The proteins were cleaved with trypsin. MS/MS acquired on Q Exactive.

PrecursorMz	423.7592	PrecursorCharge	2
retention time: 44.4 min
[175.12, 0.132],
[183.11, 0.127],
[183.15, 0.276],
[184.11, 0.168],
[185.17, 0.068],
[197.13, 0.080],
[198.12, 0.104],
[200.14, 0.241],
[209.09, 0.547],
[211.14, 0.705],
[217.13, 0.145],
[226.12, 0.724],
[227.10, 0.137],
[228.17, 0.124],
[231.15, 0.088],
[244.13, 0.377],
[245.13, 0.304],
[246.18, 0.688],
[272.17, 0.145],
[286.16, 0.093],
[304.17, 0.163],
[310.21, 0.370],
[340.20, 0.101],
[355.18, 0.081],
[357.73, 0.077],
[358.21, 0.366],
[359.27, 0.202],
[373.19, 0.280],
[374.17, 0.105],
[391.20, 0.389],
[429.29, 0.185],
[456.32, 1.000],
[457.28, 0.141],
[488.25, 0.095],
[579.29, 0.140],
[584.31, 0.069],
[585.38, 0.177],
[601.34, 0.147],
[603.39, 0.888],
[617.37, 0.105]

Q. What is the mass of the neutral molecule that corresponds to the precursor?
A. 845.504 Da. Working: subtract the proton mass 1.00728 from the m/z, then multiply by 2.

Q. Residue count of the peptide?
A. It has 7 residues.

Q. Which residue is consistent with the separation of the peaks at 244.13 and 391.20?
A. The interval measures 147.07 and matches phenylalanine (F), residue mass 147.07.

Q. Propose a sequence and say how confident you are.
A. DKFPLVK
Estimated confidence: fairly high

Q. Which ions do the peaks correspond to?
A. 183.15 is internal-PL-CO, 211.14 is internal-PL, 217.13 is internal-FP-CO, 226.12 is b(2)-H2O, 227.10 is b(2)-NH3, 228.17 is y(2)-H2O, 244.13 is b(2), 245.13 is internal-FP, 246.18 is y(2), 310.21 is internal-PLV, 357.73 is y(6)-NH3++, 358.21 is internal-FPL, 359.27 is y(3), 373.19 is b(3)-H2O, 374.17 is b(3)-NH3, 391.20 is b(3), 456.32 is y(4), 488.25 is b(4), 584.31 is b(5)-NH3, 601.34 is b(5), 603.39 is y(5)